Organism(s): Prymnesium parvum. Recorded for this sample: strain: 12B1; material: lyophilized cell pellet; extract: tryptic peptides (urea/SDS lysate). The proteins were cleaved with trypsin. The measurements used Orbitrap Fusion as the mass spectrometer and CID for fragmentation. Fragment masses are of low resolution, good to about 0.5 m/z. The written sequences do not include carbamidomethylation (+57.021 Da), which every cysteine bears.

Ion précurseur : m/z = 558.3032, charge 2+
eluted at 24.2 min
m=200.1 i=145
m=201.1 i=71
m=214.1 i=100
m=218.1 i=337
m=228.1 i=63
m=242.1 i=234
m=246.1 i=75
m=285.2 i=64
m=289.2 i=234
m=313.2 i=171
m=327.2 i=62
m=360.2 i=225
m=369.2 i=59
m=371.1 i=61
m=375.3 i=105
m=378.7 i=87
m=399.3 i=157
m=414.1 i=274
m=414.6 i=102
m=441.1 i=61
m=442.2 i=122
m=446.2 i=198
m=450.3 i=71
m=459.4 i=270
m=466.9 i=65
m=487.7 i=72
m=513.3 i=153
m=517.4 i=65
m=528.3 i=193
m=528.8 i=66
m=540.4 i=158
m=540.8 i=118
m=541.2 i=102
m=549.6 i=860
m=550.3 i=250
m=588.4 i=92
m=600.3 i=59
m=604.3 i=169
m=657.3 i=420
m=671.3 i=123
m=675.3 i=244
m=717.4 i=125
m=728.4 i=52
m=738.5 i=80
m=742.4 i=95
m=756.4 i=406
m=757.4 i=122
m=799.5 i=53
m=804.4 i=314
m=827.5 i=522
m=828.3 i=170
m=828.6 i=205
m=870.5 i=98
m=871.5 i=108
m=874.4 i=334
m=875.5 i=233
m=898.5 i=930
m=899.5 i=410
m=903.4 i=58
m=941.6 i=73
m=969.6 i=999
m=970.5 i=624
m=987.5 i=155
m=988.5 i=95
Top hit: RLEEEVAAAK
Probability correct: 99%
PTMs: none | Formula: C47H82N14O17 | Calculated mass: 1114.5982 Da | Matched intensity: 58% | Bonds covered: 7 of 9 | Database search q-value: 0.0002 | From protein: Uncharacterized protein (AB1Y20_010673, A0AB34IS24) | Position in protein: 193-202 | Taxon: Prymnesium parvum | Neutral mass: 1114.592 Da | Residues whose order the peaks leave open: R1-E3
Peak annotations: 218.1 = y2 | 289.2 = y3 | 360.2 = y4 | 459.4 = y5 | 588.4 = y6 | 717.4 = y7 | 399.3 = b3 | 528.3 = b4 | 657.3 = b5 | 756.4 = b6 | 378.7 = b6^2 | 827.5 = b7 | 898.5 = b8 | 969.6 = b9 | 200.1 = y2-H2O | 738.5 = b6-H2O | 728.4 = a6 | 799.5 = a7 | 870.5 = a8 | 549.6 = p-H2O^2 | 757.4 = b6+i | 899.5 = b8+i | 970.5 = b9+i